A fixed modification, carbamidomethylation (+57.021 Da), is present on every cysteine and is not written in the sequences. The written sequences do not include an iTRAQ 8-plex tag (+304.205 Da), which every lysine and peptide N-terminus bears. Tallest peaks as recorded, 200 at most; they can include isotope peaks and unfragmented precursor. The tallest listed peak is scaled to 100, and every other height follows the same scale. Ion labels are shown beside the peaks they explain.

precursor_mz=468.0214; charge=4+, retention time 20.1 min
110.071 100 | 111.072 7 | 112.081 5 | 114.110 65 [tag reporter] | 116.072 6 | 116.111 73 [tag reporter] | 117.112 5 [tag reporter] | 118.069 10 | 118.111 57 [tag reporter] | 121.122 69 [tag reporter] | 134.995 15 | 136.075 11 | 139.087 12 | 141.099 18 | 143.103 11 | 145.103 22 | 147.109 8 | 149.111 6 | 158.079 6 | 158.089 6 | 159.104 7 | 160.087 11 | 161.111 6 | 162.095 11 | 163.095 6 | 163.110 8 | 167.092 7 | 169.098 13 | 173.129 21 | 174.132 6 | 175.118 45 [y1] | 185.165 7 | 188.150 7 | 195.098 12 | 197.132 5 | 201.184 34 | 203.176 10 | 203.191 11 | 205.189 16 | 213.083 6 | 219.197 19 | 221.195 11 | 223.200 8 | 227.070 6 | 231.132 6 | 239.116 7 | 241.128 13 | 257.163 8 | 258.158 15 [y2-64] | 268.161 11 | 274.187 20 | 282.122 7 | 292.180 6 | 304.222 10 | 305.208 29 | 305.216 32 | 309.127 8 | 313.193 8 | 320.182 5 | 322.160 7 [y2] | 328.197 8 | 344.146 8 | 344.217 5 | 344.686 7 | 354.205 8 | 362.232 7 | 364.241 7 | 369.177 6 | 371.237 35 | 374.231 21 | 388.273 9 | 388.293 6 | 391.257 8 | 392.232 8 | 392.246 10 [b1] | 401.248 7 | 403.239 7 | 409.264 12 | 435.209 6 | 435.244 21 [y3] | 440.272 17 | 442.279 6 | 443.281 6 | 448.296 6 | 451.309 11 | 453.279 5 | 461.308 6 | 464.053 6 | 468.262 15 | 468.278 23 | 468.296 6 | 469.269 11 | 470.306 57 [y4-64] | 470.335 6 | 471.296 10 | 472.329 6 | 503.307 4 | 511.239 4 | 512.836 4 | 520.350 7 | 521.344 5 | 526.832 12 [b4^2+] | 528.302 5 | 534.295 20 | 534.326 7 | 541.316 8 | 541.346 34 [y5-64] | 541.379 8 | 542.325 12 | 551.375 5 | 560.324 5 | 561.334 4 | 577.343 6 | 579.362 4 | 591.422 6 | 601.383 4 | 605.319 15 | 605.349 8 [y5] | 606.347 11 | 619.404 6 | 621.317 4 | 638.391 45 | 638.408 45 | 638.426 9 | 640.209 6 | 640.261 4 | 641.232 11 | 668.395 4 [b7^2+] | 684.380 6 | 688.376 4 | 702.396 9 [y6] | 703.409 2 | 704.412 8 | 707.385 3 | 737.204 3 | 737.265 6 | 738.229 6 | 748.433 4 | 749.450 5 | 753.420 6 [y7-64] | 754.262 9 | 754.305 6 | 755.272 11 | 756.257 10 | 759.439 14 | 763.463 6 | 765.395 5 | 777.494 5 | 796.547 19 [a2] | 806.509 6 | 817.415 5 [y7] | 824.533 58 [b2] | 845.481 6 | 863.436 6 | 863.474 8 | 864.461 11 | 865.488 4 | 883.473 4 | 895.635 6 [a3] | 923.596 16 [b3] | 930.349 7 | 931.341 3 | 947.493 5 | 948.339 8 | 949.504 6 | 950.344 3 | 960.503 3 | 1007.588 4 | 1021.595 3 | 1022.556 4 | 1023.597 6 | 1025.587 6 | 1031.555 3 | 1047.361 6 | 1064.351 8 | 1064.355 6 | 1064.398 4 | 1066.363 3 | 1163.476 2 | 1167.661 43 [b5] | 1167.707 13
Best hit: SKVEDPAVIM(ox)R (confident)
Mods: oxidation on M10; Calculated mass: 1868.0651 Da; Error: -4.6 ppm; Bonds covered: 10 of 10; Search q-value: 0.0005; Organism: Felis catus

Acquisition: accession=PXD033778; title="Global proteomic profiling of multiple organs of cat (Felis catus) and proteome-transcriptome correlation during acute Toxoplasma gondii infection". The sample derives from Felis catus. Recorded for this sample: time: 7 days post-infection. The digest was prepared with trypsin. Measurements were performed with TripleTOF 5600 as the instrument.